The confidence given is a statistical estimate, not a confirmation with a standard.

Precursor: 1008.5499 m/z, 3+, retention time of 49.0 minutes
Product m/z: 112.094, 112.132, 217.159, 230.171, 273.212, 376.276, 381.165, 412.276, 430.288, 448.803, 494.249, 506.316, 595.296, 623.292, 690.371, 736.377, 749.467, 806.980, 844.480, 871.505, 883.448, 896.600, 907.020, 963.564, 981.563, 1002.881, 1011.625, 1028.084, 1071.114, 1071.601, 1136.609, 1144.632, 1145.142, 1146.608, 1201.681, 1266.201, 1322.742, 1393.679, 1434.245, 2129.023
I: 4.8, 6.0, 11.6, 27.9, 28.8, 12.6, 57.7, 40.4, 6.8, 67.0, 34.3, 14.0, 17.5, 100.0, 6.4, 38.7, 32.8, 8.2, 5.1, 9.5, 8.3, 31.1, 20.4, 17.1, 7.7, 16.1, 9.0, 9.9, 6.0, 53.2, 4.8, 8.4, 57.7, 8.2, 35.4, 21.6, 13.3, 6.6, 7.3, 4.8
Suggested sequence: [+229.1629]-C[+47.9847]LELFSELAEDK[+229.1629]ENYK[+229.1629]K[+229.1629] 0.40
Precursor neutral mass: 3022.628 Da
Peaks accounted for: intact tag (230.171); y1 (376.276); b1 (381.165); y3^2 (448.803); b2 (494.249); a3 (595.296); b3 (623.292); b4 (736.377); b5 (883.448); y3 (896.600); prec-NH3^3 (1002.881); y12^2 (1071.114)

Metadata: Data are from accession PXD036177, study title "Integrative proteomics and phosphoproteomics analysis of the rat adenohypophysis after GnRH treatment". The biological material was derived from Rattus norvegicus. Sample details: material: adenohypophysis; multiplexed conditions: negative control and GnRH (gonadorelin) treated. The peptides come from proteins digested with trypsin. Precursors were fragmented using HCD; instrument: Q Exactive HF.